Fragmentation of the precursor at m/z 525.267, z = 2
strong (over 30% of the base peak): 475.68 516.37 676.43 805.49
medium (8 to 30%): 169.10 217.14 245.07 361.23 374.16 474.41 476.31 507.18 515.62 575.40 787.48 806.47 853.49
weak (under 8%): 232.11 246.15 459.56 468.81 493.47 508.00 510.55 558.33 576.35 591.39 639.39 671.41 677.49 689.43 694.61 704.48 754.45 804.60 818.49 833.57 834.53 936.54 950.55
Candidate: IMETTLEGR
P(correct): 99%
Modified residues: none
Elemental formula: C43H76N12O16S
Matched intensity: 64%
Bond coverage: 7 of 8
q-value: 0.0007
Protein: ABC-type bacteriocin/lantibiotic exporter, contains an N-terminal double-glycine peptidase domain (SAMN02745229_01321, A0A1M5XTT3)
Protein positions: 598-606
Neutral mass: 1048.519 Da
Explained peaks: y2 (232.11); y3 (361.23); y4 (474.41); y5 (575.40); y6 (676.43); y7 (805.49); y8 (936.54); y8 2+ (468.81); b2 (245.07); b3 (374.16); b5 (576.35); b6 (689.43); b7 (818.49); y7-H2O (787.48); b6-H2O (671.41); a2 (217.14); prec-H2O 2+ (516.37); y6 iso1 (677.49); y7 iso1 (806.47)

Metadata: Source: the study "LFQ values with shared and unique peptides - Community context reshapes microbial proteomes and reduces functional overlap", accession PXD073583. Sample details: medium: YCFA medium. Enzyme used for proteolysis: trypsin. The technique used to fragment the peptides was CID. Fragments were measured at unit resolution, so match them within 0.5 m/z.